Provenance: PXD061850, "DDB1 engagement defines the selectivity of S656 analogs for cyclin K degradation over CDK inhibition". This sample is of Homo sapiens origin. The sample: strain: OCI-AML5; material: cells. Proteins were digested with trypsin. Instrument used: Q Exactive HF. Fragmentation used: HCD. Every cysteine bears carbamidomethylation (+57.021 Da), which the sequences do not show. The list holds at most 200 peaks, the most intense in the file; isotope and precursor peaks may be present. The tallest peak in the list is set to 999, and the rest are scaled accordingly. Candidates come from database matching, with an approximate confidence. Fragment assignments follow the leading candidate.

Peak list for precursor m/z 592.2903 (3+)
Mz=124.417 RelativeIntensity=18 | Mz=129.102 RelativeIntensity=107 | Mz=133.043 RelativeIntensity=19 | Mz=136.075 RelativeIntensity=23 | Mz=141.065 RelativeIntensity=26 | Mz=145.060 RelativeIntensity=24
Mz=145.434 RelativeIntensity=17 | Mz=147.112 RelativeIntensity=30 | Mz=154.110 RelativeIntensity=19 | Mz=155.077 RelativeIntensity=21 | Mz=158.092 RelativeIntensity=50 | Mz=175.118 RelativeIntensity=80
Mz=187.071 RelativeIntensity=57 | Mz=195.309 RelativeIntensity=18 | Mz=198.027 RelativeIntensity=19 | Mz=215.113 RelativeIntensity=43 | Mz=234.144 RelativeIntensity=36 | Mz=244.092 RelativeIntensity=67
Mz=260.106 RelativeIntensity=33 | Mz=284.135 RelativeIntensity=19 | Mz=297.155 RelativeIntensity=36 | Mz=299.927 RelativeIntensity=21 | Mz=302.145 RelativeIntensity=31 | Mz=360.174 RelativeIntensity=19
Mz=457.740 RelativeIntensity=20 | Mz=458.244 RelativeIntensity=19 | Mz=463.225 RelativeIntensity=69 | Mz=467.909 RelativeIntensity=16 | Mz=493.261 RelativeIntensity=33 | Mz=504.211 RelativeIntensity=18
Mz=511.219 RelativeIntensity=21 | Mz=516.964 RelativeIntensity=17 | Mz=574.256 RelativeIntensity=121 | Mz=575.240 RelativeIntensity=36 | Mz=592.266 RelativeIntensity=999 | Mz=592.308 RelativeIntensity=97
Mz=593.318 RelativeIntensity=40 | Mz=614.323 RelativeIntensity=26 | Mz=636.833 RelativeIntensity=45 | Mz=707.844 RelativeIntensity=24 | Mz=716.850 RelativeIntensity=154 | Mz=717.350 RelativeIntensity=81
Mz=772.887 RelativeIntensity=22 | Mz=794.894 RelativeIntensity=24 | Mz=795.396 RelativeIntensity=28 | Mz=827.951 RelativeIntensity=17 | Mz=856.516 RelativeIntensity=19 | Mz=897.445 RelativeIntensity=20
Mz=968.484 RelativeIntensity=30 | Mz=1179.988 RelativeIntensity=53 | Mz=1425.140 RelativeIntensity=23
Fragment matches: 175.118 [y1] | 614.323 [y5] | 457.740 [y8 2+] | 493.261 [y9 2+] | 636.833 [y12 2+] | 716.850 [y13 2+] | 794.894 [y15 2+] | 187.071 [b2] | 244.092 [b3] | 158.092 [y1-NH3] | 897.445 [y8-NH3] | 968.484 [y9-NH3] | 707.844 [y13-H2O 2+] | 133.043 [immonium C(cam)] | 458.244 [y8 2+ isotope] | 717.350 [y13 2+ isotope] | 795.396 [y15 2+ isotope]
Proposed sequence: ADGVCSTVAGSRPENVR [99%]
Chemical formula: C70H119N25O27S
Calculated monoisotopic mass: 1773.8428 Da
Precursor mass error: +3.5 ppm
Intensity explained: 27%
Backbone bonds with an ion: 8 of 16
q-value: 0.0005
From protein: Tyrosine-protein phosphatase non-receptor type 18 (PTPN18, Q99952)
Neutral mass: 1773.849 Da
Residues whose order the peaks leave open: A1-D2, S6-V8, G10-R12, P13-V16